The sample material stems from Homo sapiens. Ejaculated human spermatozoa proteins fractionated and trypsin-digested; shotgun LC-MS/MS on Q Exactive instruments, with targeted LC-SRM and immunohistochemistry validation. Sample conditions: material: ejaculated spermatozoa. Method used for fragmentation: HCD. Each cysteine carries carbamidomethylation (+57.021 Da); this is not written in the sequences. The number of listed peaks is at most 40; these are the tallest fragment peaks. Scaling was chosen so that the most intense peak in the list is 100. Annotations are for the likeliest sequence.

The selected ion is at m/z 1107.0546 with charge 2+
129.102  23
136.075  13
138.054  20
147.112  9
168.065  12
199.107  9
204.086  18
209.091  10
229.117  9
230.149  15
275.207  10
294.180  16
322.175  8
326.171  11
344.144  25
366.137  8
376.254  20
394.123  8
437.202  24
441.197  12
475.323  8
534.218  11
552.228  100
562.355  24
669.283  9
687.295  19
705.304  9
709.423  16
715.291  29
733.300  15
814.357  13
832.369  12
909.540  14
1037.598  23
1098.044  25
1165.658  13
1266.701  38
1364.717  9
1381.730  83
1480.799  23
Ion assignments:
147.112  y1
275.207  y2
376.254  y3
475.323  y4
562.355  y5
709.423  y6
909.540  y8
1037.598  y10
1165.658  y11
1266.701  y12
1381.730  y13
1480.799  y14
733.300  b6
832.369  b7
129.102  y1-H2O
209.091  b2-H2O
322.175  b3-H2O
437.202  b4-H2O
552.228  b5-H2O
715.291  b6-H2O
814.357  b7-H2O
199.107  a2
705.304  a6
1098.044  prec-H2O++
229.117  internal-LD
230.149  internal-TK
326.171  internal-PLD
344.144  internal-LDD
394.123  internal-DDY
441.197  internal-PLDD
136.075  imm. Y
Hits:
1) EPLDDYVN[+0.9840]TQGASLFSVTKK: 99%
Molecular formula: C98H153N23O35; Calculated mass: 2212.0899 Da; Intensity explained: 84%; Organism: Homo sapiens; Neutral mass: 2212.095 Da